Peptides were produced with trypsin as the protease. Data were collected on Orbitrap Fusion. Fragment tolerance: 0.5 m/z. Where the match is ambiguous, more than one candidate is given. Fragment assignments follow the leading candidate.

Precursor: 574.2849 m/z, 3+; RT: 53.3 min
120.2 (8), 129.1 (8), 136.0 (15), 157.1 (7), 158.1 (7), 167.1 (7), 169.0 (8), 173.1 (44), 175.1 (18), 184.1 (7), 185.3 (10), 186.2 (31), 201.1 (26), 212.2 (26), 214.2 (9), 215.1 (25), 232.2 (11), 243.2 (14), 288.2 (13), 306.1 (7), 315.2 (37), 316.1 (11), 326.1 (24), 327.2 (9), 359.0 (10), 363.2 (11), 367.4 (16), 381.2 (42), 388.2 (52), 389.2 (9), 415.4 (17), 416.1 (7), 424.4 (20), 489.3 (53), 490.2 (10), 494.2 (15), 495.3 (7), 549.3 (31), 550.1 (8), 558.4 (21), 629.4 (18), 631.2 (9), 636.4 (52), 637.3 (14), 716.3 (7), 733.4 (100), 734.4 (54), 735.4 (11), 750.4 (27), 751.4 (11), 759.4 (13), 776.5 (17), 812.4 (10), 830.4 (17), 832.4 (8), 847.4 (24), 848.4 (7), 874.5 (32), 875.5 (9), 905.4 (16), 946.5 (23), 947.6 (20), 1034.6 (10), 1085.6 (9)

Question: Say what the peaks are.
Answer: [(175.1, "y1 +R"), (232.2, "y2 +G"), (388.2, "y4 +GV"), (489.3, "y5 +T"), (636.4, "y6 +F"), (750.4, "y7 +N"), (847.4, "y8 +P"), (424.4, "y8(2+)"), (381.2, "b3 +DQH"), (549.3, "b5 +PA"), (759.4, "b7 +PL"), (874.5, "b8 +D"), (1085.6, "b10 +PN"), (157.1, "y1-H2O"), (214.2, "y2-H2O"), (215.1, "y2-NH3"), (733.4, "y7-NH3"), (830.4, "y8-NH3"), (415.4, "y8-H2O(2+)"), (363.2, "b3-H2O"), (120.2, "imm(F)"), (389.2, "y4+i"), (490.2, "y5+i"), (550.1, "b5+i"), (637.3, "y6+i"), (734.4, "y7-NH3+i"), (751.4, "y7+i"), (848.4, "y8+i"), (875.5, "b8+i")]

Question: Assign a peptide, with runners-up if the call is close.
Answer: DQHPAPLDPNFTGVGR (firm)

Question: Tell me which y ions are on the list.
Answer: y1, y2, y4, y5, y6, y7 and y8.

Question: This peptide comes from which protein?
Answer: Protocatechuate 3,4-dioxygenase, beta subunit (pcaH, A0QVK0), residues 124 to 139.

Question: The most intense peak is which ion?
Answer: The ion observed at m/z 733.4 is y7-NH3. It represents the last 7 residues (NFTGVGR), charge 1+ after loss of ammonia.

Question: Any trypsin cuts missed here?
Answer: None were missed.